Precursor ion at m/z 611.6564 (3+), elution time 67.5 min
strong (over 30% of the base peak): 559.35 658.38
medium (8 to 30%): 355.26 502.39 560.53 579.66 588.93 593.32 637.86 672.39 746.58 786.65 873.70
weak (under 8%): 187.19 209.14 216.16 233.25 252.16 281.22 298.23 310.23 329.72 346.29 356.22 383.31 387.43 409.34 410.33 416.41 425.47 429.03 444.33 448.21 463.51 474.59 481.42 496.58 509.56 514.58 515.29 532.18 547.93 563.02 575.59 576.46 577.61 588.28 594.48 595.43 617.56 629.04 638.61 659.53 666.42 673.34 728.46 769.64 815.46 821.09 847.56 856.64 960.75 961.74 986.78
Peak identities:
559.35	y5
658.38	y6
560.53	y5 13C
873.70	y8
637.86	b11^2
502.39	y4
579.66	b10-H2O^2
786.65	y7
746.58	b6
659.53	y6 13C
960.75	b8
387.43	y3
847.56	b7
728.46	b6-H2O
961.74	b8 13C
986.78	y9
216.16	b2
Assignment: (cam)-TGEC(cam)KITLSQVGDVLR - uncertain, 40%; TGEC(cam)K(cam)ITLSQVGDVLR - outside chance, 25%; something unlisted - outside chance, 35%
Positional isomers that this scan does not fully resolve.
Precursor neutral mass: 1831.947 Da

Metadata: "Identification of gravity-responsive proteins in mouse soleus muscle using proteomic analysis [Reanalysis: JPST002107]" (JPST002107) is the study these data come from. The sample material stems from Mus musculus. Digestion of the proteins employed trypsin. Tandem mass spectra were obtained on LTQ Orbitrap Elite by means of CID fragmentation. Expect fragment mass errors of up to 0.5 m/z.